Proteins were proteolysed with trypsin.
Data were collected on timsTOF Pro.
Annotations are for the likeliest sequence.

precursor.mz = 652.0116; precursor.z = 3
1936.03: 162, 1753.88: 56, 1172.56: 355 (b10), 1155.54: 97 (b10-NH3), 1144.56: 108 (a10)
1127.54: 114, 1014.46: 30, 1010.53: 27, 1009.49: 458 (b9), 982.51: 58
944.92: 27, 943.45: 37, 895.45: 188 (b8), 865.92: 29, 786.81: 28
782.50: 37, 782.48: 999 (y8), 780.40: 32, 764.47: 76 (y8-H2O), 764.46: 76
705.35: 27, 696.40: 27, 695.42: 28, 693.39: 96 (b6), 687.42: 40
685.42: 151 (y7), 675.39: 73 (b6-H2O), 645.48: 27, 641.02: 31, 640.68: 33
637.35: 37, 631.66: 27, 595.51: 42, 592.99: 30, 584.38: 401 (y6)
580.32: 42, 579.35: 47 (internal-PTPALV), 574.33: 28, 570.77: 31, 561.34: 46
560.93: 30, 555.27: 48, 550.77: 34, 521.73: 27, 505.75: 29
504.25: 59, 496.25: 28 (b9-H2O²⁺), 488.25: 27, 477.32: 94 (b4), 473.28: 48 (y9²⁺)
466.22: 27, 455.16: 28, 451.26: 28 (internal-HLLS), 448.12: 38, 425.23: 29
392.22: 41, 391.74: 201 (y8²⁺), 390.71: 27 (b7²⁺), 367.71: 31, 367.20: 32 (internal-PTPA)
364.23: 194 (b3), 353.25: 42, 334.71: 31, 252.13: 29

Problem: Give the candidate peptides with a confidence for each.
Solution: IHLLSESDNYPTPALVGK [99%]

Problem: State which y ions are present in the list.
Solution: y6, y7, y8 and y9.

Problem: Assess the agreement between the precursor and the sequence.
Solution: The calculated m/z comes out at 652.0142, for an error of -4.0 ppm.

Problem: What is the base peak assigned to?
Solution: The identity of the m/z 782.48 peak is y8: the last 8 residues (PTPALVGK), charge 1+.

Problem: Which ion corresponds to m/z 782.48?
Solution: The peak at m/z 782.48 is the ion y8, which here means the last 8 residues (PTPALVGK), charge 1+.